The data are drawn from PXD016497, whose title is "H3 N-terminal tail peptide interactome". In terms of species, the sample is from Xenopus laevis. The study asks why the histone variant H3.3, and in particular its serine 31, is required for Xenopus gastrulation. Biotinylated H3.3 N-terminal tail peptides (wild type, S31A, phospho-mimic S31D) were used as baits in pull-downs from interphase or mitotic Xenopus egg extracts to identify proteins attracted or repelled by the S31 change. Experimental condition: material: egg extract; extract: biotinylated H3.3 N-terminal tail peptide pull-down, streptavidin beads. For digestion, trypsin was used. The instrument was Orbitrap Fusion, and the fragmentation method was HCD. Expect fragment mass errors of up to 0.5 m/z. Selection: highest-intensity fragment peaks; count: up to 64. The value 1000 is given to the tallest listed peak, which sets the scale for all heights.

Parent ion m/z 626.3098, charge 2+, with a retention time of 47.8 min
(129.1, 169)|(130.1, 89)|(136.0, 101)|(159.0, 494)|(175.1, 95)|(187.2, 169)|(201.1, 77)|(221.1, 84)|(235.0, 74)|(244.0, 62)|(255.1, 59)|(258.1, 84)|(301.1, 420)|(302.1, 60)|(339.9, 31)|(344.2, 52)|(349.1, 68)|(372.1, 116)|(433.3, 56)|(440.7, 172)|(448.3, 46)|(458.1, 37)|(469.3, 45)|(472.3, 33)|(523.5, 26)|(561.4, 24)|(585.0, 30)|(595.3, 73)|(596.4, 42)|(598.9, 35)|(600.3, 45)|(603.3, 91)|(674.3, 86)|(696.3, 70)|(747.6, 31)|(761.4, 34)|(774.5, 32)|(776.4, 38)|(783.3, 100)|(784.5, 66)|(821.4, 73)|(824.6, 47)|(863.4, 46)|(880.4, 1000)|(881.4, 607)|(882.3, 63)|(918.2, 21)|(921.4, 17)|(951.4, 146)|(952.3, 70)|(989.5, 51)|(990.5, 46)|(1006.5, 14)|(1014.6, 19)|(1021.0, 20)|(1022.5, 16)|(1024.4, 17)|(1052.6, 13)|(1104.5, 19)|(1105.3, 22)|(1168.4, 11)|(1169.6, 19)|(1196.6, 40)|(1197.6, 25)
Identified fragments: 880.4 (y8); 881.4 (y8 iso1); 159.0 (Imm-W); 301.1 (b3); 440.7 (y8^2); 951.4 (y9); 372.1 (b4); 783.3 (y7); 175.1 (y1); 595.3 (y5); 952.3 (y9 iso1); 696.3 (y6); 349.1 (y3); 244.0 (y2-H2O); 344.2 (a4); 863.4 (y8-NH3); 448.3 (y4); 990.5 (b10); 469.3 (b5); 776.4 (a8)
Suggested sequence: GGWAPSTFVSSR (confidence 0.99)
Modified residues: none
Elemental formula: C56H82N16O17
Precursor mass error: +0.5 ppm
Intensity explained: 63%
Protein match: G-patch domain-containing protein (gpatch1.L, A0A974D322)
Species: Xenopus laevis
Stretches of unproven order: G1-W3